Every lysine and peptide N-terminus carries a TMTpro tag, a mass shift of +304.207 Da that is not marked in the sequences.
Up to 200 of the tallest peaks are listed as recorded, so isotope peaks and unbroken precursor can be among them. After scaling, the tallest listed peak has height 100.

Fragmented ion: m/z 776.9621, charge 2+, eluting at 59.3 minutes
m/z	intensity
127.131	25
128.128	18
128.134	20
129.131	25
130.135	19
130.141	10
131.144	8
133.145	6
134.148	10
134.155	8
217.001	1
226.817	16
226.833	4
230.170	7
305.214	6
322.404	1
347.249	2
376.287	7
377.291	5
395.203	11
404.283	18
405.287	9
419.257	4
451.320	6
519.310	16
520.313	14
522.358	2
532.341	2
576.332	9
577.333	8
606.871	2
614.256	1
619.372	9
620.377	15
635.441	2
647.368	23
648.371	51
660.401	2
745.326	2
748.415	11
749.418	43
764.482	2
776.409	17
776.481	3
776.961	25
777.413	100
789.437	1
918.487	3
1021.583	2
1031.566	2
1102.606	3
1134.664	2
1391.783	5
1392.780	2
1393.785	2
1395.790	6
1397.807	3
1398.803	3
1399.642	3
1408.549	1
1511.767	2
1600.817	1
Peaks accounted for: 451.32: y1, 522.36: y2, 635.44: y3, 764.48: y4, 1021.58: y6, 1134.66: y7, 419.26: b1, 532.34: b2, 660.40: b3, 789.44: b4, 918.49: b5, 1031.57: b6, 1102.61: b7, 776.96: parent++, 305.21: intact tag, 127.13: tag reporter, 128.13: tag reporter, 128.13: tag reporter, 129.13: tag reporter, 130.14: tag reporter, 130.14: tag reporter, 131.14: tag reporter, 133.15: tag reporter, 134.15: tag reporter, 134.16: tag reporter
Assignment: NIQEELAK (confidence 90%)
PTMs: only the fixed ones | Molecular formula: C56[13C]14H119N13[15N]4O21 | Intensity explained: 33% | Protein match: Elongation factor G 2 (fusA2, Q6MP77) | Taxon: Bdellovibrio bacteriovorus | Order taken from the database: none

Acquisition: This one is from Bdellovibrio bacteriovorus HD100. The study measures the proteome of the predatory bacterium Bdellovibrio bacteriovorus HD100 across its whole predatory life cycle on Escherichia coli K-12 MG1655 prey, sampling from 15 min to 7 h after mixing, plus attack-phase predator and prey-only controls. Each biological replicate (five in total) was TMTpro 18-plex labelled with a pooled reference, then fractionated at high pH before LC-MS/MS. The sample: strain: HD100 and K-12 MG1655; material: cell pellet; genotype: wild type; medium: Ca/HEPES buffer. The proteins were cleaved with trypsin. Tandem mass spectra were obtained on Orbitrap Fusion Lumos.